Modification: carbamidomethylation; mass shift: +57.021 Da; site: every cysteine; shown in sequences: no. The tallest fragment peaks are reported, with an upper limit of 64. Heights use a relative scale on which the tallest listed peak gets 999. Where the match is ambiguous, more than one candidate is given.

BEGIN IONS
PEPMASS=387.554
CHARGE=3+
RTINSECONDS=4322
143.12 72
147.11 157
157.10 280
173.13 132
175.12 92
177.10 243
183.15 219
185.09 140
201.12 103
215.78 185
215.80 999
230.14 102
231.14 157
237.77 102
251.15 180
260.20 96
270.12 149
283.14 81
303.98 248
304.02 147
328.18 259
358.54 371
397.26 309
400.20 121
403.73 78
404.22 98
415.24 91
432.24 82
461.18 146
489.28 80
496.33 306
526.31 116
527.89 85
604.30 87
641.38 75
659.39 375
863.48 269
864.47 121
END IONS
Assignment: SPLGFYVHLK
Probability: 99%
Elemental formula: C57H85N13O13; Explained intensity: 37%; From protein: RNA binding motif protein 12B (RBM12B, A0ABI0NWG1); Organism: Bos taurus; Order not fixed by the main ion series: none
Ion assignments:
* 147.11 = y1
* 260.20 = y2
* 397.26 = y3
* 496.33 = y4
* 659.39 = y5
* 403.73 = y6^2
* 863.48 = y7
* 432.24 = y7^2
* 358.54 = y9^3
* 185.09 = b2
* 157.10 = a2
* 400.20 = int. YVH

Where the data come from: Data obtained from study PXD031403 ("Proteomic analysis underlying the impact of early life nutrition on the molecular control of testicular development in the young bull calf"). The material is from Bos taurus. Sample conditions: material: testes parenchyma. Protein cleavage by trypsin. Precursors were fragmented using HCD; instrument: Q Exactive.